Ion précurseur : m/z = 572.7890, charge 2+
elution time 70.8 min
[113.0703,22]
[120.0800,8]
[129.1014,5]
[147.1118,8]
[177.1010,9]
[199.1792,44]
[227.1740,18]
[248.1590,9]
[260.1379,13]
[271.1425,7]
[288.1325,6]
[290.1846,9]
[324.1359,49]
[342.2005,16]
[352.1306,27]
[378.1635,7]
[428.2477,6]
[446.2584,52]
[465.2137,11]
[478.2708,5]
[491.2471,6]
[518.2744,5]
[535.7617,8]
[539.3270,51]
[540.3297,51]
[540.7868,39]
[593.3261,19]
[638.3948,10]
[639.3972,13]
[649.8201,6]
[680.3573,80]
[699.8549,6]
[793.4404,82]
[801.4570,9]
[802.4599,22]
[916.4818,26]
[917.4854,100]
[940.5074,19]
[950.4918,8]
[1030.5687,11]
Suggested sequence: (+57.02)-M(+15.99)FLSFPTTK
Reliability: 0.90
Other candidates: n/a
PTMs: carbamidomethylation on the N-terminus and oxidation on M1; Theoretical neutral mass: 1143.5634 Da; Error: +0.0 ppm; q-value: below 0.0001; Residues the ladder does not order: P6-T7
Explained peaks: imm. F = 120.0800 | y1-H2O = 129.1014 | y1 = 147.1118 | y2 = 248.1590 | b2-CH4SO = 288.1325 | a2 = 324.1359 | b2 = 352.1306 | y4-H2O = 428.2477 | y4 = 446.2584 | b3 = 465.2137 | prec-CH4SO++ = 540.7868 | y5 = 593.3261 | y6 = 680.3573 | y7 = 793.4404 | y8 = 940.5074

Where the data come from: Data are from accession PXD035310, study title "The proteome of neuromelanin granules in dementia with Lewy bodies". Organism of origin: Homo sapiens. Exploratory study of the proteome of neuromelanin granules and the surrounding substantia nigra tissue, isolated by laser microdissection from post-mortem brains of dementia with Lewy bodies cases and healthy controls. Global label-free data-dependent proteomics was validated by targeted parallel reaction monitoring. Proteins were cut into peptides with trypsin. Mass spectrometer Orbitrap Fusion Lumos, fragmentation HCD.